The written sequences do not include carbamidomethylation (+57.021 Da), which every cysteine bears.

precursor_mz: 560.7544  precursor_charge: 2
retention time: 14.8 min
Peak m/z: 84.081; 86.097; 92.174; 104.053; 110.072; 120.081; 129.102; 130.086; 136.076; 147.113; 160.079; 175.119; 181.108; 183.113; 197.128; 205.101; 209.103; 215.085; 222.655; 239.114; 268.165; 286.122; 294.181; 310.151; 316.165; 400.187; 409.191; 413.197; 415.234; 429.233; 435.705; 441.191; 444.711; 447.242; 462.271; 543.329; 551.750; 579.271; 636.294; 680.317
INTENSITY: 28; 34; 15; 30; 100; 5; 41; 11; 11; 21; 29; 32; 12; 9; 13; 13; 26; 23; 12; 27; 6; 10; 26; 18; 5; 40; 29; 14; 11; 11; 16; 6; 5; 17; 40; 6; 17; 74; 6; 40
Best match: MTAHTPCFR
Conf.: firm
Mods: only the fixed ones
Molecular formula: C47H73N15O13S2
Calculated mass: 1119.4954 Da
Backbone bonds with an ion: 5 of 8
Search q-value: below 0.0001
Protein match: Serine--tRNA ligase (serS, B6ENN5)
Organism: Aliivibrio salmonicida
Order taken from the database: M1-T2, P6-F8
Peak assignments: 104.053 = immonium M, 110.072 = immonium H, 120.081 = immonium F, 175.119 = y1, 181.108 = internal AH-CO, 205.101 = a2, 209.103 = internal AH, 215.085 = b2-H2O, 239.114 = internal HT, 286.122 = b3-H2O, 310.151 = internal TAH, 400.187 = y6-H2O++, 409.191 = y6++, 413.197 = a4, 435.705 = y7-H2O++, 441.191 = b4, 444.711 = y7++, 551.750 = prec-H2O++, 579.271 = y4, 680.317 = y5

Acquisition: The origin of the sample is Aliivibrio salmonicida LFI1238. Sample conditions: strain: LFI1238; medium: minimal medium with 1% beta-chitin as sole carbon source; time: mid-exponential phase. Enzymatic digestion was performed using trypsin. The mass spectrometer used was Q Exactive, with HCD as the fragmentation method.